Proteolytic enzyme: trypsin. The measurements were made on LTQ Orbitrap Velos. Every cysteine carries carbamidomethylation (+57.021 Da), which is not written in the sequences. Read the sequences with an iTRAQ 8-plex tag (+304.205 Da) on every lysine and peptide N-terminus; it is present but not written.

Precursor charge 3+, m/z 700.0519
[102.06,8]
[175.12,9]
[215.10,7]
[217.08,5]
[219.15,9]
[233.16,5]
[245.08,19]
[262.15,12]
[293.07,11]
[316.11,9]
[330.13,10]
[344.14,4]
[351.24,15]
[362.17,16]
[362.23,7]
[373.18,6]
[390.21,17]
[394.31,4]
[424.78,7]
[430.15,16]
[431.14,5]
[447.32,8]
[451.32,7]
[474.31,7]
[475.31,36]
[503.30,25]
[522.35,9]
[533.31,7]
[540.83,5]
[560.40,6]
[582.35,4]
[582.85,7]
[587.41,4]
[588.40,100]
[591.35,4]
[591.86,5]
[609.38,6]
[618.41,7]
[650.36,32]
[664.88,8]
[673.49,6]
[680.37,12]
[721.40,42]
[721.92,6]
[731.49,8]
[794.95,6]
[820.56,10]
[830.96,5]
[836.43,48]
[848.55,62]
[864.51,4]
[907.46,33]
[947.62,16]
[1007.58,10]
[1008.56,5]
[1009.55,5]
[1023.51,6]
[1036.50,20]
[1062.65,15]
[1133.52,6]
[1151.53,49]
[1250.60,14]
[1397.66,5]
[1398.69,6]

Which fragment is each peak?
102.06: immonium E
175.12: y1
215.10: internal-VD
217.08: internal-DE-CO
245.08: internal-DE
262.15: y2
316.11: internal-DEA
344.14: internal-VDE
362.17: internal-FVD
362.23: b1
373.18: y3-NH3
390.21: y3
447.32: a2
475.31: b2
503.30: y4
560.40: a3
588.40: b3
650.36: y5
721.40: y6
820.56: a5
836.43: y7
848.55: b5
907.46: y8
947.62: b6
1036.50: y9
1062.65: b7
1133.52: y10-H2O
1151.53: y10
1250.60: y11
1397.66: y12

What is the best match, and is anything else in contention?
GLLLFVDEADAFLQSR
Confidence: high
Other possibilities: nothing close